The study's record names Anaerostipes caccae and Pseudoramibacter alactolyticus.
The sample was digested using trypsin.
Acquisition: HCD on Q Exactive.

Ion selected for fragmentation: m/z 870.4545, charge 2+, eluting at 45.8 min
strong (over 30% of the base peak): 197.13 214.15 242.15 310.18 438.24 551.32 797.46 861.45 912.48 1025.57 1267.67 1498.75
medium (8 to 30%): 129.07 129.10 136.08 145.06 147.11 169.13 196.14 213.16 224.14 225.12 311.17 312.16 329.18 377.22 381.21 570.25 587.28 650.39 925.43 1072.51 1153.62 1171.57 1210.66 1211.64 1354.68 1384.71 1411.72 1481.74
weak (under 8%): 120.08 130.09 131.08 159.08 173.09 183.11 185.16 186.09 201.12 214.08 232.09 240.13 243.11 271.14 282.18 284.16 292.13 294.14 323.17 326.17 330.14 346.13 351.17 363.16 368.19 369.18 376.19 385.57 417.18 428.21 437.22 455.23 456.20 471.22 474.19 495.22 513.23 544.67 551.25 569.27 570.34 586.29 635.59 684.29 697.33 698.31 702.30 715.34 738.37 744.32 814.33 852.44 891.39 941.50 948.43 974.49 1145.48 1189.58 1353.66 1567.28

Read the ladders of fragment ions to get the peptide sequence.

With m/z 870.4545 and charge 2+, the precursor has a neutral mass of 1738.894 Da.

y ions read from the C-terminal end; the starting point is water plus a proton (19.018):
y1 147.11: +128.09 = K
y2 310.18: +163.07 = Y
y3 381.21: +71.03 = A
y4 438.24: +57.03 = G
y5 551.32: +113.08 = L/I
y6 650.39: +99.07 = V
y7 797.46: +147.07 = F
y8 912.48: +115.02 = D
y9 1025.57: +113.09 = L/I
y10 1153.62: +128.05 = Q
y11 1210.66: +57.04 = G
y12 1267.67: +57.01 = G
y13 1354.68: +87.01 = S
y14 1411.72: +57.04 = G
y15 1498.75: +87.03 = S
Final y -> MH+: 241.15 = perhaps L/I + Q (order unknown)

We read the b series from the N-terminus, starting from a proton (1.007):
b2 242.15: +241.14 = perhaps L/I + Q (order unknown)
b3 329.18: +87.03 = S
b 587.28: +258.10 = perhaps E + E
b 715.34: +128.06 = Q
b 1189.58: +474.24 = residues not identified by this step

The steps fix <gap 241.14>SGSGGQLDFVLGAYK, where a mass stands for residues that they leave open. L = Leu or Ile.

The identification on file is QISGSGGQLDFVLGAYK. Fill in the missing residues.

- QI: calculated 241.143, observed 241.14
Its calculated mass is 1738.889 Da, and the precursor gives 1738.894.

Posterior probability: 99%
What each peak is: imm. F 120.08, internal-GA 129.07, y1-H2O 129.10, y1-NH3 130.09, imm. Y 136.08, internal-SG 145.06, y1 147.11, internal-IS-H2O 183.11, internal-VL-CO 185.16, internal-GQ 186.09, internal-IS 201.12, internal-VL 213.16, internal-SGS-H2O 214.08, a2 214.15, b2-H2O 224.14, b2-NH3 225.12, internal-SGS 232.09, b2 242.15, internal-GGQ 243.11, internal-GAY 292.13, y2 310.18, b3-H2O 311.17, b3-NH3 312.16, b3 329.18, internal-SGGQ 330.14, b4-H2O 368.19, b4-NH3 369.18, internal-LDF 376.19, y3 381.21, y4 438.24, b5-H2O 455.23, b5-NH3 456.20, b6-NH3 513.23, y5 551.32, b7-H2O 569.27, b7-NH3 570.25, b7 587.28, y6 650.39, b8-H2O 697.33, b8-NH3 698.31, b8 715.34, y7 797.46, precursor-H2O++ 861.45, y8 912.48, b10-H2O 925.43, y9 1025.57, b11-H2O 1072.51, y10 1153.62, b12-H2O 1171.57, b12 1189.58, y11 1210.66, y12 1267.67, y13 1354.68, y14 1411.72, y15-NH3 1481.74, y15 1498.75